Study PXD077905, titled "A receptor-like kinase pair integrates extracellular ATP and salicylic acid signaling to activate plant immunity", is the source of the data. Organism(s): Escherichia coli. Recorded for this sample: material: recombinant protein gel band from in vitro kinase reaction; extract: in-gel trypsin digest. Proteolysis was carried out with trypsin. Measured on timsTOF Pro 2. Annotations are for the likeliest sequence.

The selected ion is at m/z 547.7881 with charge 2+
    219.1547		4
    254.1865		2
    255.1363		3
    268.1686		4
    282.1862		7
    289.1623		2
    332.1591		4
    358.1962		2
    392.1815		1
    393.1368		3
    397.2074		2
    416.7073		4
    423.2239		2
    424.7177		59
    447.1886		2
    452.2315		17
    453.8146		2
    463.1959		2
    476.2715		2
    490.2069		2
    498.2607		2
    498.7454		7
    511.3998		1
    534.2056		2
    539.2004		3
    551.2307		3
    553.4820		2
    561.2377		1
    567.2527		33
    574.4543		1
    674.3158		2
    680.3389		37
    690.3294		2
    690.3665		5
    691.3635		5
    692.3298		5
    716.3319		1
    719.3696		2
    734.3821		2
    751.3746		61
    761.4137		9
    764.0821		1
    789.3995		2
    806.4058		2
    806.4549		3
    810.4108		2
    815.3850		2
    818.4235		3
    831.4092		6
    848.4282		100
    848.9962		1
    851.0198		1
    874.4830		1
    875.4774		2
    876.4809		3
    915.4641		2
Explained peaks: 289.1623: y2, 332.1591: y5-NH3²⁺, 392.1815: int(IDY), 397.2074: int(PAID), 424.7177: y7²⁺, 567.2527: y4, 674.3158: int(PAIDYN), 680.3389: y5, 751.3746: y6, 806.4058: b7, 831.4092: y7-NH3, 848.4282: y7
Peptide: VFPAIDYNR (high)
Formula: C51H75N13O14
Calculated mass: 1093.5556 Da
Explained intensity: 70%
Source protein: Transcription termination factor Rho (rho, P0AG32)
Residues: 354-362
Species: Escherichia coli